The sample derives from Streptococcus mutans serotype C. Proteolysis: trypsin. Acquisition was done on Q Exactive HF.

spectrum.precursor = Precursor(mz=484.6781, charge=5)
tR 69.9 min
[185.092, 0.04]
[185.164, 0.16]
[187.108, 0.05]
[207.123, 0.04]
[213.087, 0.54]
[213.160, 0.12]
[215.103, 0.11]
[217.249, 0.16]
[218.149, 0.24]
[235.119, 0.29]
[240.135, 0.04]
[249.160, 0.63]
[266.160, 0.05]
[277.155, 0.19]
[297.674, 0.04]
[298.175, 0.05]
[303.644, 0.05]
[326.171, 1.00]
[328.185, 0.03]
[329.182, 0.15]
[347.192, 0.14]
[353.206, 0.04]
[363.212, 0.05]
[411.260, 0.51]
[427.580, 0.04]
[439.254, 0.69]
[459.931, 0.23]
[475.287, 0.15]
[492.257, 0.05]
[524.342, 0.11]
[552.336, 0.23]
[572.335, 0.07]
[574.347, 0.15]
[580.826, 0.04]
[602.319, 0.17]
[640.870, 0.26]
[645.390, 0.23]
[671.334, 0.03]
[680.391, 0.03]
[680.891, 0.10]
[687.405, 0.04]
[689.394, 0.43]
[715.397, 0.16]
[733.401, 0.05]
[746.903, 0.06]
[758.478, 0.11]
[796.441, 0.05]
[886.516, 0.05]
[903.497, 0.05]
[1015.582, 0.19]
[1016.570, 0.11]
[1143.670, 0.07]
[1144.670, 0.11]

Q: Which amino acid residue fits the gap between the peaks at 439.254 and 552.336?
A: Delta = 113.082; match: leucine or isoleucine (L/I) (residue mass 113.084).

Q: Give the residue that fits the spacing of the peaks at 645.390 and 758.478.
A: Difference 113.088, in line with leucine or isoleucine (L/I) (residue mass 113.084).

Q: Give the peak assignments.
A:
PD-CO internal	185.09
IV-CO internal	185.16
VD-CO internal	187.11
PH-CO internal	207.12
PD internal	213.09
IV internal	213.16
VD internal	215.10
y2+	218.15
PH internal	235.12
IY-CO internal	249.16
HK internal	266.16
IY internal	277.16
a3+	298.18
b3+	326.17
IVD internal	328.19
y3-H2O+	329.18
y3+	347.19
PHK internal	363.21
a4+	411.26
y11+++	427.58
b4+	439.25
y12+++	459.93
y4+	475.29
PHKE internal	492.26
a5+	524.34
b5+	552.34
y10++	572.34
PDIIY internal	602.32
y11++	640.87
y6+	645.39
y12-H2O++	680.39
a6+	687.41
y12++	689.39
b6+	715.40
PHKEQI internal	733.40
y13++	746.90
y7+	758.48
y14++	796.44
y9+	1015.58
y10+	1143.67

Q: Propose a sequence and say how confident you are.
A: IPDIIYIVDPHKEQIAVKEAK
Reliability: 99%

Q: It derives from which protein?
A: Small ribosomal subunit protein uS2 (rpsB, Q8DS11), residues 157 to 177.

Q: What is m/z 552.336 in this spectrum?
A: The peak at m/z 552.336 is the ion b5+, which here means the first 5 residues (IPDII), charge 1+.

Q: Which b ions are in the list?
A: b3, b4, b5 and b6.